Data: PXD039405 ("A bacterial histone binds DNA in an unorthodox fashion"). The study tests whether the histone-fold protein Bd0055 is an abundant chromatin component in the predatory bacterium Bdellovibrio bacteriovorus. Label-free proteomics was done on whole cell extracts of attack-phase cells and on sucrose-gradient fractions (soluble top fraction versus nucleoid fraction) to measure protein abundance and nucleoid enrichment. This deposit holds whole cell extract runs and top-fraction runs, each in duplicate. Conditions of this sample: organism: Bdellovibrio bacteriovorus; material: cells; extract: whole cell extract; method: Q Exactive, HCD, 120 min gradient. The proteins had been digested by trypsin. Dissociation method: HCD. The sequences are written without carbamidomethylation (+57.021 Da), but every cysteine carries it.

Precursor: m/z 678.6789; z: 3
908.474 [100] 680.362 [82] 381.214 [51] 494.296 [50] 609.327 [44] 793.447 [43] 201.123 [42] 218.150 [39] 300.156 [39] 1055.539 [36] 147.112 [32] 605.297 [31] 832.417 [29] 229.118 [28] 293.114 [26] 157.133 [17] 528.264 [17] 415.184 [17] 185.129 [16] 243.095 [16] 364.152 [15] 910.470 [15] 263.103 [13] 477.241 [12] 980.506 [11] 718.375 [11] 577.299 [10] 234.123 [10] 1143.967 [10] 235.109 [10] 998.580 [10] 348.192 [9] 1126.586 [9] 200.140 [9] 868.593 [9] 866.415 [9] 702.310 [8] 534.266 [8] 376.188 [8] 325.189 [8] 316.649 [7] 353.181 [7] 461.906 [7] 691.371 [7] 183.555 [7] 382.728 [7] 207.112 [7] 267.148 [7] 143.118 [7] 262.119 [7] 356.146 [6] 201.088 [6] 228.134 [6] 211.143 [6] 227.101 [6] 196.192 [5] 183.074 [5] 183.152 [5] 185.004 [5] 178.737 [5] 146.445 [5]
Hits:
1. LAYEAGINFFDIADIYAK - 99%
PTMs: none
Elemental formula: C97H140N20O28
Calculated mass: 2033.0146 Da
Intensity explained: 78%
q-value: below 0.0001
Neutral mass: 2033.015 Da
Order not fixed by the main ion series: L1-A2, A5-G6
Assignments:
147.112  y1
157.133  a2
185.129  b2
200.140  y2-18
201.088  internal EA
201.123  y2-17
207.112  internal AY-28
218.150  y2
228.134  internal IN
229.118  internal DI
234.123  internal NF-28
235.109  internal AY
262.119  internal NF
263.103  internal FD
293.114  internal YE
300.156  internal DIA
348.192  b3
364.152  internal AYE
376.188  internal FDI
381.214  y3
415.184  internal DIAD
477.241  b4
494.296  y4
577.299  a6
605.297  b6
609.327  y5
680.362  y6
718.375  b7
793.447  y7
832.417  b8
908.474  y8
1055.539  y9